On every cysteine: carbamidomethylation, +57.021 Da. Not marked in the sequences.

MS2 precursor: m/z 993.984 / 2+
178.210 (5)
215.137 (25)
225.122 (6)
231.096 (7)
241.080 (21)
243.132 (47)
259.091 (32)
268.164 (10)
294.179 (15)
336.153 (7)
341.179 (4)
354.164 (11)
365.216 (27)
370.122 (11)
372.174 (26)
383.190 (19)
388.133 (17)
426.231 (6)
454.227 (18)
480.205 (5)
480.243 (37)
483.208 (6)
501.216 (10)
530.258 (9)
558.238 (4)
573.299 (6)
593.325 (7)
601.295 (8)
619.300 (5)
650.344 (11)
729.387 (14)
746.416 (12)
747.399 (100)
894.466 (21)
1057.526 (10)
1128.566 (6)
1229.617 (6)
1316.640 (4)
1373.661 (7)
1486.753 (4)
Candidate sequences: {"IEEELGSTAYFPGLN(deam)AFK": "secure, 99%"}
Modified residues: deamidation on N15 | Elemental formula: C92H135N19O30 | Calculated monoisotopic mass: 1985.9622 Da | Intensity explained: 88% | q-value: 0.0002 | Source protein: Enolase (eno, A5FN12) | Organism: Flavobacterium johnsoniae | Observed mass: 1985.953 Da | Order not fixed by the main ion series: I1-E2, F17-K18
Ions assigned: 294.179 = y2 | 365.216 = y3 | 480.243 = y4 | 593.325 = y5 | 650.344 = y6 | 747.399 = y7 | 894.466 = y8 | 1057.526 = y9 | 1128.566 = y10 | 1229.617 = y11 | 1316.640 = y12 | 1373.661 = y13 | 1486.753 = y14 | 243.132 = b2 | 372.174 = b3 | 501.216 = b4 | 225.122 = b2-H2O | 354.164 = b3-H2O | 483.208 = b4-H2O | 215.137 = a2 | 231.096 = internal-EE-CO | 241.080 = internal-EE-H2O | 259.091 = internal-EE | 268.164 = internal-PGL | 336.153 = internal-TAY | 370.122 = internal-EEE-H2O | 383.190 = internal-PGLN(deam) | 388.133 = internal-EEE | 454.227 = internal-PGLN(deam)A | 601.295 = internal-PGLN(deam)AF

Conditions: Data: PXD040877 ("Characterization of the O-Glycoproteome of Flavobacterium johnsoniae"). Species of origin: Flavobacterium johnsoniae UW101. Cells fractionated into membrane, soluble and culture fluid; SDS-PAGE, 12 gel bands excised, in-gel trypsin digestion; label-free LC-MS/MS on Orbitrap Fusion Lumos. The sample: strain: UW101; material: soluble fraction; extract: SDS-PAGE gel bands, trypsin digest. The protease here was trypsin. The measurements were made on Orbitrap Fusion Lumos.